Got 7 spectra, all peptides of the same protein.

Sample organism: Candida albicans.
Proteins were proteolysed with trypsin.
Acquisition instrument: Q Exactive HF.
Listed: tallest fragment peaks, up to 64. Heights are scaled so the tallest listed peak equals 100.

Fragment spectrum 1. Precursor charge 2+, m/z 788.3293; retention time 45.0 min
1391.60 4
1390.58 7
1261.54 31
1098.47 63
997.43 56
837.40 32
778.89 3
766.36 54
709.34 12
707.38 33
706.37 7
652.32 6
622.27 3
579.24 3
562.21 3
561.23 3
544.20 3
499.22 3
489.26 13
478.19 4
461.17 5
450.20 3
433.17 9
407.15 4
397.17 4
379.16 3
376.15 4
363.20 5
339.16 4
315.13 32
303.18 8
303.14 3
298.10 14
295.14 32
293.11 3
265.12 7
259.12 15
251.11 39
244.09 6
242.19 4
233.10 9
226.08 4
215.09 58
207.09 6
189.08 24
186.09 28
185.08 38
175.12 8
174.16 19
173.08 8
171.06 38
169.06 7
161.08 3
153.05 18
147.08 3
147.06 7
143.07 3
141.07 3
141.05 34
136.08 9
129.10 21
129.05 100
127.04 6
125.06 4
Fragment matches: 175.12: y1 +R, 303.18: y2 +Q, 489.26: y3 +W, 652.32: y4 +Y, 709.34: y5 +G, 766.36: y6 +G, 837.40: y7 +A, 997.43: y8 +C[+57.0215], 499.22: y8(2+), 1098.47: y9 +T, 1261.54: y10 +Y, 1390.58: y11 +E, 186.09: b2 +AN, 315.13: b3 +E, 478.19: b4 +Y, 579.24: b5 +T, 622.27: y10-H2O(2+), 169.06: b2-NH3, 298.10: b3-NH3, 461.17: b4-NH3, 561.23: b5-H2O, 562.21: b5-NH3, 450.20: a4, 226.08: NE-H2O internal, 244.09: NE internal, 265.12: YT internal, 293.11: EY internal, 407.15: NEY internal, 136.08: imm(Y)
Putative peptide: ANEYTC[+57.0215]AGGYWQR 90%

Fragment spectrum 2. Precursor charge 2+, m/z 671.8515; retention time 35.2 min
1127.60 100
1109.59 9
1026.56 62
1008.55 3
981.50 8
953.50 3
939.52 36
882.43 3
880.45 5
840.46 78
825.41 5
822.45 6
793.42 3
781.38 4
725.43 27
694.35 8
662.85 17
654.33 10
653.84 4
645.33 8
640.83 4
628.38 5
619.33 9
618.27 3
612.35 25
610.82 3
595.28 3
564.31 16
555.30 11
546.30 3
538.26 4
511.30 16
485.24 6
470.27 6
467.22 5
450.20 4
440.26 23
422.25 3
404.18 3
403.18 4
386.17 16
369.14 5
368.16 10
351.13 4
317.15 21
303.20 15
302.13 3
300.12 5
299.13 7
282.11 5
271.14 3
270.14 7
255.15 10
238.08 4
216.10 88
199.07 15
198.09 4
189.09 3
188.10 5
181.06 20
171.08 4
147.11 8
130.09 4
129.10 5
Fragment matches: 147.11: y1 +K, 303.20: y3 +GV, 440.26: y4 +H, 511.30: y5 +A, 612.35: y6 +T, 725.43: y7 +L, 840.46: y8 +D, 939.52: y9 +V, 470.27: y9(2+), 1026.56: y10 +S, 1127.60: y11 +T, 564.31: y11(2+), 216.10: b2 +SQ, 317.15: b3 +T, 404.18: b4 +S, 618.27: b6 +VD, 129.10: y1-H2O, 130.09: y1-NH3, 422.25: y4-H2O, 822.45: y8-H2O, 1008.55: y10-H2O, 1109.59: y11-H2O, 555.30: y11-H2O(2+), 619.33: y12-H2O(2+), 198.09: b2-H2O, 199.07: b2-NH3, 299.13: b3-H2O, 300.12: b3-NH3, 386.17: b4-H2O, 485.24: b5-H2O, 188.10: a2, 662.85: precursor-H2O(2+), 171.08: TS-H2O internal, 189.09: TS internal, 302.13: SVD internal, 403.18: TSVD internal
Putative peptide: SQTSVDLTAHGVK 99%

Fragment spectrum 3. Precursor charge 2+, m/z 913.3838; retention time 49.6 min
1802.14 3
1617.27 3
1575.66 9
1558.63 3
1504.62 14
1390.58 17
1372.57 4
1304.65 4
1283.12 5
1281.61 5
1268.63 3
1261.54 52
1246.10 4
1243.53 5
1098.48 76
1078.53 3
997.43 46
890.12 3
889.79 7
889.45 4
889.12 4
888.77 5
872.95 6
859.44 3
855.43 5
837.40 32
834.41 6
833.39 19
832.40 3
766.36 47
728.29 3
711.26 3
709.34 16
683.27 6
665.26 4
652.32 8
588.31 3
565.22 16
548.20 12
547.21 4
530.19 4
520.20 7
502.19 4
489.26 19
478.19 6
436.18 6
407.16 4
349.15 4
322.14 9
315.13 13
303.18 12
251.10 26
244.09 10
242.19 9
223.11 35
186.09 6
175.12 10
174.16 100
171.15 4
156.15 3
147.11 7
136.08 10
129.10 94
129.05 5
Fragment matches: 175.12: y1 +R, 303.18: y2 +Q, 489.26: y3 +W, 652.32: y4 +Y, 709.34: y5 +G, 766.36: y6 +G, 837.40: y7 +A, 997.43: y8 +C[+57.0215], 1098.48: y9 +T, 1261.54: y10 +Y, 1390.58: y11 +E, 1504.62: y12 +N, 1575.66: y13 +A, 251.10: b2 +SY, 322.14: b3 +A, 436.18: b4 +N, 565.22: b5 +E, 728.29: b6 +Y, 1243.53: y10-H2O, 1372.57: y11-H2O, 1558.63: y13-NH3, 547.21: b5-H2O, 548.20: b5-NH3, 711.26: b6-NH3, 223.11: a2, 186.09: AN internal, 244.09: NE internal, 315.13: ANE internal, 349.15: YAN internal, 407.16: NEY internal, 478.19: YANE internal, 136.08: imm(Y)
Putative peptide: SYANEYTC[+57.0215]AGGYWQR 99%

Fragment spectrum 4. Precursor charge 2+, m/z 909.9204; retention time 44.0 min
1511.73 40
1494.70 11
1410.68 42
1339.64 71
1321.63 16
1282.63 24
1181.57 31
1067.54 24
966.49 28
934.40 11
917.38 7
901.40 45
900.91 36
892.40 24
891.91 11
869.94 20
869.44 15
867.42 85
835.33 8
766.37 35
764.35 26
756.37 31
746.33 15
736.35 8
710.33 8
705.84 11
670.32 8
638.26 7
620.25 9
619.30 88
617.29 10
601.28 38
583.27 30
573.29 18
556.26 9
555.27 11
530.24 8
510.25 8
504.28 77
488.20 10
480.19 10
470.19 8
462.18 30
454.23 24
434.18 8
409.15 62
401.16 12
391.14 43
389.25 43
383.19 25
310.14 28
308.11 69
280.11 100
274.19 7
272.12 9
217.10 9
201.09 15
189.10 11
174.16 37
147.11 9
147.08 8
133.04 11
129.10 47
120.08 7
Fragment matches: 147.11: y1 +K, 389.25: y4 +GGK, 504.28: y5 +D, 619.30: y6 +N[+0.9840], 766.37: y7 +F, 867.42: y8 +T, 966.49: y9 +V, 1067.54: y10 +T, 1181.57: y11 +N, 1282.63: y12 +T, 1339.64: y13 +G, 670.32: y13(2+), 1410.68: y14 +A, 705.84: y14(2+), 1511.73: y15 +T, 756.37: y15(2+), 308.11: b2 +C[+57.0215]F, 409.15: b3 +T, 480.19: b4 +A, 638.26: b6 +GT, 129.10: y1-H2O, 1321.63: y13-H2O, 1494.70: y15-NH3, 391.14: b3-H2O, 462.18: b4-H2O, 620.25: b6-H2O, 934.40: b9-H2O, 133.04: a1, 280.11: a2, 900.91: precursor-H2O(2+), 901.40: precursor-NH3(2+), 120.08: imm(F)
Putative peptide: C[+57.0215]FTAGTNTVTFN[+0.9840]DGGKK 99%

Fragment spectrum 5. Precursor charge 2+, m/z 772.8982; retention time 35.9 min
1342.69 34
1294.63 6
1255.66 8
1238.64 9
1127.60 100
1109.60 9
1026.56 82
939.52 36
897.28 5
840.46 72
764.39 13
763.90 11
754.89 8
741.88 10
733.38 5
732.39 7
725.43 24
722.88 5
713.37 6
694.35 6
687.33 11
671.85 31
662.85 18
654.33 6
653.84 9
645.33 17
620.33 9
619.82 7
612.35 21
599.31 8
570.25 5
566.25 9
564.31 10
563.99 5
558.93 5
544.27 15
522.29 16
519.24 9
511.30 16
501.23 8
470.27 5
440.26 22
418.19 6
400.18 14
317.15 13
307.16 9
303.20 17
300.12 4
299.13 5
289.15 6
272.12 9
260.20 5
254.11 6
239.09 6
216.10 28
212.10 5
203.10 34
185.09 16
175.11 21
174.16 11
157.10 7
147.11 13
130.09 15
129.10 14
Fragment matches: 147.11: y1 +K, 303.20: y3 +GV, 440.26: y4 +H, 511.30: y5 +A, 612.35: y6 +T, 725.43: y7 +L, 840.46: y8 +D, 939.52: y9 +V, 470.27: y9(2+), 1026.56: y10 +S, 1127.60: y11 +T, 564.31: y11(2+), 1255.66: y12 +Q, 1342.69: y13 +S, 671.85: y13(2+), 203.10: b2 +TT, 418.19: b4 +SQ, 519.24: b5 +T, 129.10: y1-H2O, 130.09: y1-NH3, 1109.60: y11-H2O, 1238.64: y12-NH3, 619.82: y12-NH3(2+), 662.85: y13-H2O(2+), 713.37: y14-H2O(2+), 185.09: b2-H2O, 272.12: b3-H2O, 400.18: b4-H2O, 501.23: b5-H2O, 687.33: b7-H2O, 175.11: a2, 763.90: precursor-H2O(2+), 764.39: precursor-NH3(2+), 157.10: GV internal, 216.10: SQ internal, 299.13: TSQ-H2O internal, 317.15: TSQ internal, 620.33: y12-NH3(2+) isotope
Putative peptide: TTSQTSVDLTAHGVK 99%

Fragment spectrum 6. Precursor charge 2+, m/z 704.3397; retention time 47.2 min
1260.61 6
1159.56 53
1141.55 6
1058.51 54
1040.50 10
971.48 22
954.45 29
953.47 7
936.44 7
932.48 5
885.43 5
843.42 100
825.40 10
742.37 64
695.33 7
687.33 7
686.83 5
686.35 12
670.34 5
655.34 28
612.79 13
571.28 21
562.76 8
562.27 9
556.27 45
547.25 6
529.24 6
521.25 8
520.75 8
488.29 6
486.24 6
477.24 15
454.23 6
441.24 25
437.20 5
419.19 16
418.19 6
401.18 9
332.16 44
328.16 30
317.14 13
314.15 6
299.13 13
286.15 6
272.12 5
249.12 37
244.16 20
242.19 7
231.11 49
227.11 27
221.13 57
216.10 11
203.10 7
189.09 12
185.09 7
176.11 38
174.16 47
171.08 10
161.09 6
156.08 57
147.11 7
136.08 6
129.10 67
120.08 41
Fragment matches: 156.08: y1 +H, 227.11: y2 +A, 328.16: y3 +T, 441.24: y4 +L, 556.27: y5 +D, 655.34: y6 +V, 742.37: y7 +S, 843.42: y8 +T, 971.48: y9 +Q, 486.24: y9(2+), 1058.51: y10 +S, 1159.56: y11 +T, 1260.61: y12 +T, 249.12: b2 +FT, 437.20: b4 +TS, 825.40: y8-H2O, 953.47: y9-H2O, 954.45: y9-NH3, 477.24: y9-H2O(2+), 1040.50: y10-H2O, 520.75: y10-H2O(2+), 521.25: y10-NH3(2+), 1141.55: y11-H2O, 571.28: y11-H2O(2+), 231.11: b2-H2O, 332.16: b3-H2O, 419.19: b4-H2O, 547.25: b5-H2O, 221.13: a2, 695.33: precursor-H2O(2+), 161.09: TS-CO internal, 171.08: TS-H2O internal, 185.09: TT-H2O internal, 189.09: TS internal, 203.10: TT internal, 216.10: SQ internal, 299.13: TSQ-H2O internal, 317.14: TSQ internal, 418.19: TTSQ internal, 120.08: imm(F)
Putative peptide: FTTSQTSVDLTAH 99%

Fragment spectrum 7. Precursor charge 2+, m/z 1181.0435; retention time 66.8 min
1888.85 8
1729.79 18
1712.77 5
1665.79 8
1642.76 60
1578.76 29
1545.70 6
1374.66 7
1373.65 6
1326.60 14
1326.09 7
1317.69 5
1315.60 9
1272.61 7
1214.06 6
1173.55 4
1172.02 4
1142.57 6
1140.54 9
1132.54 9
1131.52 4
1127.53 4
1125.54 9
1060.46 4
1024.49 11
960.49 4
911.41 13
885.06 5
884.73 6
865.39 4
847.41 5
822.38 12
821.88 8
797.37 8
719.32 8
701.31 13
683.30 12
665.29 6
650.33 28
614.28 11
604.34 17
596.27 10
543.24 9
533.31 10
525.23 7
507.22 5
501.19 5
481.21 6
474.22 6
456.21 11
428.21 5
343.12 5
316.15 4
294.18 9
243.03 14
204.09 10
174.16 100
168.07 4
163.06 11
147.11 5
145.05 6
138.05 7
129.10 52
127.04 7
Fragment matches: 147.11: y1 +K, 294.18: y2 +F, 650.33: y5 +PC[+57.0215]V, 797.37: y6 +M[+15.9949], 911.41: y7 +N, 1024.49: y8 +L, 1125.54: y9 +T, 1272.61: y10 +F, 1373.65: y11 +T, 1545.70: y13 +GD, 1642.76: y14 +P, 821.88: y14(2+), 1729.79: y15 +S, 865.39: y15(2+), 316.15: b3 +SLD, 474.22: b5 +GT, 719.32: b8 +SAS, 129.10: y1-H2O, 847.41: y7-CH4SO, 960.49: y8-CH4SO, 1578.76: y14-CH4SO, 1665.79: y15-CH4SO, 1712.77: y15-NH3, 456.21: b5-H2O, 543.24: b6-H2O, 614.28: b7-H2O, 701.31: b8-H2O, 1172.02: precursor-H2O(2+), 822.38: y14(2+) isotope, 1374.66: y11 isotope
Putative peptide: SLDGTSASPGDTFTLNM[+15.9949]PC[+57.0215]VFK 99%

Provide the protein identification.
Agglutinin-like protein 3 (ALS3, Q59L12).

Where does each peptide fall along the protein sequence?
SLDGTSASPGDTFTLNMPCVFK (55-76), FTTSQTSVDLTAH (77-89), TTSQTSVDLTAHGVK (78-92), SQTSVDLTAHGVK (80-92), CFTAGTNTVTFNDGGKK (150-166), SYANEYTCAGGYWQR (291-305), ANEYTCAGGYWQR (293-305).

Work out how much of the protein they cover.
They account for 70 of the protein's 1155 residues (6%).